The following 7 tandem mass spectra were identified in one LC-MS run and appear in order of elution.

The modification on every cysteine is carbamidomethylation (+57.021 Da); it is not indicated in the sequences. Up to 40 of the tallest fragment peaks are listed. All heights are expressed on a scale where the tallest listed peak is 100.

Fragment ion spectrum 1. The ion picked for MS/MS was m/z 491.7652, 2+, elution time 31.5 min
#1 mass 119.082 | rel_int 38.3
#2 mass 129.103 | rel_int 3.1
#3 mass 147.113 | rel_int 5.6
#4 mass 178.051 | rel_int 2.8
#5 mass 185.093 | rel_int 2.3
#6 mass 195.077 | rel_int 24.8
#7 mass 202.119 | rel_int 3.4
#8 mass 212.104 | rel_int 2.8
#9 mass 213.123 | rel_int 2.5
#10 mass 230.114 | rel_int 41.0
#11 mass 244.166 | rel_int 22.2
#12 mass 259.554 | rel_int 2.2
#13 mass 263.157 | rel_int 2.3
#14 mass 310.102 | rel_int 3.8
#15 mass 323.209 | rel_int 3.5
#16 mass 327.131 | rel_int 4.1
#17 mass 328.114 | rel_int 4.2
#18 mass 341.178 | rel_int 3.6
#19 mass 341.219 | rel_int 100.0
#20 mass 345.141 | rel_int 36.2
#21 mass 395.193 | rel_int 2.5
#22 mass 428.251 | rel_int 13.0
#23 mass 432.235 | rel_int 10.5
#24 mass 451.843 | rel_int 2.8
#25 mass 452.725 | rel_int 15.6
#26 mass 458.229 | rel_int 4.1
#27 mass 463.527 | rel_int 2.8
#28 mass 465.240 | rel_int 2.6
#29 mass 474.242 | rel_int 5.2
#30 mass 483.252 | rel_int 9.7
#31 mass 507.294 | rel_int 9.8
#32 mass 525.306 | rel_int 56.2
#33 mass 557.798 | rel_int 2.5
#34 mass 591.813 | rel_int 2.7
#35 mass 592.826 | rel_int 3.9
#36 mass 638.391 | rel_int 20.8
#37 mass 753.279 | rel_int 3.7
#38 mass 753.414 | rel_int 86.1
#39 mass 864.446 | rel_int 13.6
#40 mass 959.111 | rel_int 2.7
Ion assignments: y1 (147.113), y2 (244.166), y3 (341.219), y4 (428.251), y5 (525.306), y5++ (263.157), y6 (638.391), y7 (753.414), b2 (230.114), b3 (345.141), b4 (458.229), y1-H2O (129.103), y3-H2O (323.209), y5-H2O (507.294), y8-NH3 (864.446), y8-H2O++ (432.235), b2-H2O (212.104), b3-H2O (327.131), b3-NH3 (328.114), a2 (202.119), parent-NH3++ (483.252), int. PS (185.093)
Candidate sequences:
  TQDLPSPPK, probability 99%
PTMs: none; Monoisotopic mass: 981.5131 Da; Species: Homo sapiens; Observed mass: 981.516 Da

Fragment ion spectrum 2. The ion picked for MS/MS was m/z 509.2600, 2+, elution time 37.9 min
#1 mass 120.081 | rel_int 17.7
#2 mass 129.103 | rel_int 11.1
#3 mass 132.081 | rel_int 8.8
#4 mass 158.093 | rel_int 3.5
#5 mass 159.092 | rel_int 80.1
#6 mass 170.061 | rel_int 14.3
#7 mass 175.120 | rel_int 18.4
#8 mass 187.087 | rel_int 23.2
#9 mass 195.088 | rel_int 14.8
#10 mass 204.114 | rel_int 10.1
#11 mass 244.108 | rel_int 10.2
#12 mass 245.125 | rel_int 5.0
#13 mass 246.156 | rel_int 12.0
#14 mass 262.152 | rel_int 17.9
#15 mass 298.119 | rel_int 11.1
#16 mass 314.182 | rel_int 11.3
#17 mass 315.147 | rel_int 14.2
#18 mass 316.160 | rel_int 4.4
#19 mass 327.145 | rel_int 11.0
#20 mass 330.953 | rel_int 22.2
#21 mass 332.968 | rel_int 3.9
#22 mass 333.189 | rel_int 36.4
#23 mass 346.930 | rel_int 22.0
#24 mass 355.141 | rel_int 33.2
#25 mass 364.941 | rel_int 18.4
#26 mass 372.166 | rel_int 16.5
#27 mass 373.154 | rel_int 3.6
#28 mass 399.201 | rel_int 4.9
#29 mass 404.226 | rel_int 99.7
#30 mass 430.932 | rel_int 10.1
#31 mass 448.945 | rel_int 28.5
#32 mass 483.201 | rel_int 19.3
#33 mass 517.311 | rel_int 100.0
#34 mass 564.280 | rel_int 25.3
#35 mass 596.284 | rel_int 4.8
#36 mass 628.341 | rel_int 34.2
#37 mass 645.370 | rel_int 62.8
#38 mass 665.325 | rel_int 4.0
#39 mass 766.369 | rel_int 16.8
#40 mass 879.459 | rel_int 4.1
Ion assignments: y1 (175.120), y2 (262.152), y3 (333.189), y4 (404.226), y5 (517.311), y6 (645.370), b3 (373.154), y1-NH3 (158.093), y2-NH3 (245.125), y3-NH3 (316.160), y6-NH3 (628.341), y6-H2O++ (314.182), b3-H2O (355.141), b4-H2O (483.201), b5-H2O (596.284), int. GW (244.108), int. WQ (315.147), int. GWQ (372.166), W immonium (159.092)
Candidate sequences:
  EGWQLAASR, probability 99%
PTMs: none; Monoisotopic mass: 1016.5039 Da; Species: Homo sapiens; Observed mass: 1016.505 Da

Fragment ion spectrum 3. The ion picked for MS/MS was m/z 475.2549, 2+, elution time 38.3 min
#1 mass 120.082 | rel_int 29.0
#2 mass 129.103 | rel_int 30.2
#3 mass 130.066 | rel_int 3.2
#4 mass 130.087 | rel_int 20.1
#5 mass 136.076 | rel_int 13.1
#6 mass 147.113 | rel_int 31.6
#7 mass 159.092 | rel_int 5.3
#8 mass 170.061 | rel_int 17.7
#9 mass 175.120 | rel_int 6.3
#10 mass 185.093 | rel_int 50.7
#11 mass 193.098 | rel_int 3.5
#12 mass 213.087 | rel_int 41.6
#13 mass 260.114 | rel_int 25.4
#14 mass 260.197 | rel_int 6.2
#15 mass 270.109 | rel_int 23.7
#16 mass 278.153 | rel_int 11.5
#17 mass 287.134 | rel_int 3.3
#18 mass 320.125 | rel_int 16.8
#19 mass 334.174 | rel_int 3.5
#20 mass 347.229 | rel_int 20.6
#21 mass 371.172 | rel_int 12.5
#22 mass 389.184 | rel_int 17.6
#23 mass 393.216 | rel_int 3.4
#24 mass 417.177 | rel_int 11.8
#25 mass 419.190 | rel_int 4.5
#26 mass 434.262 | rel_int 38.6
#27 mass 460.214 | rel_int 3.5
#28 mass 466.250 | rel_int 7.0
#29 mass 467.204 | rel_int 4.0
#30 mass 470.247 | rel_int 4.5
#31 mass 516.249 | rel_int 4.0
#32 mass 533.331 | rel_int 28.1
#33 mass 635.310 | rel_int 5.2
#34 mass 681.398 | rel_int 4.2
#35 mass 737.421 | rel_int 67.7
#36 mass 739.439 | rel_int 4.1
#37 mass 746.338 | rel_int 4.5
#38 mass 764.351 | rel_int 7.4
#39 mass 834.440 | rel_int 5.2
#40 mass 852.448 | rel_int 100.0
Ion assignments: y1 (147.113), y2 (260.197), y3 (347.229), y4 (434.262), y5 (533.331), y7 (737.421), y8 (852.448), b2 (213.087), b3 (270.109), b4 (417.177), b5 (516.249), y1-H2O (129.103), y1-NH3 (130.087), y8-H2O (834.440), a2 (185.093), a4 (389.184), parent-H2O++ (466.250), int. DGF (320.125), int. FVS (334.174), F immonium (120.082)
Candidate sequences:
  PDGFVSSLK, probability 99%
PTMs: none; Monoisotopic mass: 948.4916 Da; Species: Homo sapiens; Observed mass: 948.495 Da

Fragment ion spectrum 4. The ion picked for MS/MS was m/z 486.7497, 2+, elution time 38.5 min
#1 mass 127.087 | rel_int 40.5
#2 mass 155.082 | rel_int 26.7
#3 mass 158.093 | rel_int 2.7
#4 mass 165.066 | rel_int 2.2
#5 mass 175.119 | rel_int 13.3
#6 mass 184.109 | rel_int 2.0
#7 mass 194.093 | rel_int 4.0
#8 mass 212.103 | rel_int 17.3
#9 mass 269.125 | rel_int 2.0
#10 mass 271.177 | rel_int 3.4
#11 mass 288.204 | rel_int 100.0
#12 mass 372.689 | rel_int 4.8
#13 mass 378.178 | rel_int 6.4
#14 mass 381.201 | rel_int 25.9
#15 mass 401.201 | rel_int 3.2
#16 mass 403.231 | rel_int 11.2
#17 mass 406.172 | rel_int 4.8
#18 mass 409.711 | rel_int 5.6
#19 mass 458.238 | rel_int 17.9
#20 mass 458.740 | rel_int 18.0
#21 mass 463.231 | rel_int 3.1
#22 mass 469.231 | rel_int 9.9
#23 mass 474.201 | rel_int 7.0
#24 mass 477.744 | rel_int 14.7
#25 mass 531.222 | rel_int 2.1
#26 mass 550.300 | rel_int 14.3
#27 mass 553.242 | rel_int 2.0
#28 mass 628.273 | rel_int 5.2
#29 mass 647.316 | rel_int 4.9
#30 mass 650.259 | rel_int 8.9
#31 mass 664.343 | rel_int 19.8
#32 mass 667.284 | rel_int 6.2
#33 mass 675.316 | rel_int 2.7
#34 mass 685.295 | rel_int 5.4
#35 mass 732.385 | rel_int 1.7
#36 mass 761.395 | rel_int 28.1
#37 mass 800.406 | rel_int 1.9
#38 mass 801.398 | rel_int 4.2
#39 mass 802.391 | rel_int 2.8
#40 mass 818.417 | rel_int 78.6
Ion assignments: y1 (175.119), y2 (288.204), y3 (403.231), y4 (550.300), y5 (664.343), y6 (761.395), y6++ (381.201), y7 (818.417), y7++ (409.711), y8++ (458.238), b2 (155.082), b3 (212.103), b7 (685.295), y1-NH3 (158.093), y2-NH3 (271.177), y5-NH3 (647.316), y6-NH3++ (372.689), y7-H2O (800.406), y7-NH3 (801.398), y7-NH3++ (401.201), b3-H2O (194.093), b5-NH3 (406.172), b6-NH3 (553.242), b7-H2O (667.284), a2 (127.087), a3 (184.109), parent-H2O++ (477.744), int. GPN (269.125), int. PNFD (474.201), int. PGPNFD (628.273), y8++ isotope (458.740)
Candidate sequences:
  GPGPNFDLR, probability 99%
PTMs: none; Monoisotopic mass: 971.4825 Da; Species: Homo sapiens; Observed mass: 971.485 Da

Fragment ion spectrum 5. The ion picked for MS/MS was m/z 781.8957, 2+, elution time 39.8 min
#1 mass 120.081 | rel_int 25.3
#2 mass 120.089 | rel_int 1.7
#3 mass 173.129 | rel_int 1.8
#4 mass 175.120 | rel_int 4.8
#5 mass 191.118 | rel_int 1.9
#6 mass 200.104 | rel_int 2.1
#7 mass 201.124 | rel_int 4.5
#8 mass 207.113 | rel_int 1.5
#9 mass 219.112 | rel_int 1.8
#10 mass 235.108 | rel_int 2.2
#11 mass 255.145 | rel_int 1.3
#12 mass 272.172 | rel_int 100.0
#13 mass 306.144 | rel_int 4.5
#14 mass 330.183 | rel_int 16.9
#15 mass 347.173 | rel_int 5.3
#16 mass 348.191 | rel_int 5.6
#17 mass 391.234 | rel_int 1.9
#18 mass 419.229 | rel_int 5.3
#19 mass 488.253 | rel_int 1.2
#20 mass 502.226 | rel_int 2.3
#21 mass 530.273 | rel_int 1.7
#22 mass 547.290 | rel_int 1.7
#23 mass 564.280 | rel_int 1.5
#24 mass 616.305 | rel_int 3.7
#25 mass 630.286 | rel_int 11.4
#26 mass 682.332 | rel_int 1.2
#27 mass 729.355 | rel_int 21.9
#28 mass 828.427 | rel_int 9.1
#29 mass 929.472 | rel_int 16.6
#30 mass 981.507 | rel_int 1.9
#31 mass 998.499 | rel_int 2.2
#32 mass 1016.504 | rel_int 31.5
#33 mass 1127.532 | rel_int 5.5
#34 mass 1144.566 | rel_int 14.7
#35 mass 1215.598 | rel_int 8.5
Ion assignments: y1 (175.120), y2 (272.172), y4 (502.226), y5 (630.286), y6 (729.355), y7 (828.427), y8 (929.472), y9 (1016.504), y10 (1144.566), y11 (1215.598), b2 (201.124), b3 (348.191), b4 (419.229), b5 (547.290), y2-NH3 (255.145), y9-H2O (998.499), y10-NH3 (1127.532), b3-H2O (330.183), b6-H2O (616.305), a2 (173.129), a4 (391.234), int. FA-CO (191.118), int. AQ (200.104), int. SF-CO (207.113), int. FA (219.112), int. SF (235.108), int. SFA (306.144), int. FAQ (347.173), F immonium (120.081)
Candidate sequences:
  LSFAQSTVVQDDPR, probability 99%
PTMs: none; Monoisotopic mass: 1561.7736 Da; Species: Homo sapiens; Observed mass: 1561.777 Da

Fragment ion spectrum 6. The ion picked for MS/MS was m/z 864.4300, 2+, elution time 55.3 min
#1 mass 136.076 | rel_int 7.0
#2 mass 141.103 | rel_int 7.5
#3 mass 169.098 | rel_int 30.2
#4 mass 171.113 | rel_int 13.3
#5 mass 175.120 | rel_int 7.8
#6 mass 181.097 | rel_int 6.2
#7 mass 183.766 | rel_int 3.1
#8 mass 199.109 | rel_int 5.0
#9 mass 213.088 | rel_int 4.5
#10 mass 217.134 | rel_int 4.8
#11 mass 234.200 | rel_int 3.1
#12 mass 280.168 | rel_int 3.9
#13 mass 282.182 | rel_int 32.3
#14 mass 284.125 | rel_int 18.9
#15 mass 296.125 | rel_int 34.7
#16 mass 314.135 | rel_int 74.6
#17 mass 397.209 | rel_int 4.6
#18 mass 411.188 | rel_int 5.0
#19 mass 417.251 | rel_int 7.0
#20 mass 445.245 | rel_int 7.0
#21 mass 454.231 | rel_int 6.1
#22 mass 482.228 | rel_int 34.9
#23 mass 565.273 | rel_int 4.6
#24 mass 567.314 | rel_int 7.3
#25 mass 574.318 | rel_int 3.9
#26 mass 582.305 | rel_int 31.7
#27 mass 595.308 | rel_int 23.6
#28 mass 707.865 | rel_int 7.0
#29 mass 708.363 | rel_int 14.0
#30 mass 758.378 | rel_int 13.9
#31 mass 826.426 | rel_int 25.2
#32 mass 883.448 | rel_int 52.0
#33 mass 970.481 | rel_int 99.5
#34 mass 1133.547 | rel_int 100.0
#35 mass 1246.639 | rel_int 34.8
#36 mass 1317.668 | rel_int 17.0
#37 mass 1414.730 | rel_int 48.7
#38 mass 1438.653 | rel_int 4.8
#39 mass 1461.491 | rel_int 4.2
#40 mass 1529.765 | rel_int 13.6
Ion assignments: y1 (175.120), y4 (582.305), y6 (826.426), y7 (883.448), y8 (970.481), y9 (1133.547), y10 (1246.639), y11 (1317.668), y12 (1414.730), y12++ (707.865), y13 (1529.765), b2 (199.109), b3 (314.135), b4 (411.188), b5 (482.228), b6 (595.308), b7 (758.378), y4-NH3 (565.273), b2-H2O (181.097), b3-H2O (296.125), a2 (171.113), a5 (454.231), a6 (567.314), int. PA-CO (141.103), int. PA (169.098), int. DP (213.088), int. PAL (282.182), int. DPA (284.125), int. DPAL (397.209), int. PALY (445.245), Y immonium (136.076)
Candidate sequences:
  PTDPALYSGPFPFYR, probability 99%
PTMs: none; Monoisotopic mass: 1726.8355 Da; Species: Homo sapiens; Observed mass: 1726.845 Da

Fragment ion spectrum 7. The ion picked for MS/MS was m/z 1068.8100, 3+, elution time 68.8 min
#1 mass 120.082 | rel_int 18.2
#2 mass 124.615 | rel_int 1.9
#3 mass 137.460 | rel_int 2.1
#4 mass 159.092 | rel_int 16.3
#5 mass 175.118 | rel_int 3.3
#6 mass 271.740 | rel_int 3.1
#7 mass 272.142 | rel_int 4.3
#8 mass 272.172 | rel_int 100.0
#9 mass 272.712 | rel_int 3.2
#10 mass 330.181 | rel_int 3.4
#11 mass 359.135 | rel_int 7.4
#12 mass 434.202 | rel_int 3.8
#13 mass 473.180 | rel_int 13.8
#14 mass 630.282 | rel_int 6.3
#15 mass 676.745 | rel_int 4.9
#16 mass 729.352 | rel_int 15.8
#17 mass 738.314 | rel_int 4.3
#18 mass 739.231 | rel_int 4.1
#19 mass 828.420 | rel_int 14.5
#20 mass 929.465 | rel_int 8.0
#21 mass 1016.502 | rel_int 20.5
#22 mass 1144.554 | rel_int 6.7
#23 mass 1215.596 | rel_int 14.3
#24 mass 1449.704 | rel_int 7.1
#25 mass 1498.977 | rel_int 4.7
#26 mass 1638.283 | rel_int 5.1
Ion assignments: y1 (175.118), y2 (272.172), y5 (630.282), y6 (729.352), y7 (828.420), y8 (929.465), y9 (1016.502), y10 (1144.554), y11 (1215.596), y13 (1449.704), int. SFAQ (434.202), F immonium (120.082), W immonium (159.092)
Candidate sequences:
  GWNPSVCMNFCAAFLSFAQSTVVQDDPR, probability 90%
PTMs: only the fixed ones; Monoisotopic mass: 3203.4263 Da; Species: Homo sapiens; Observed mass: 3203.408 Da

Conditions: The sample was taken from Homo sapiens. The fragments were produced by HCD.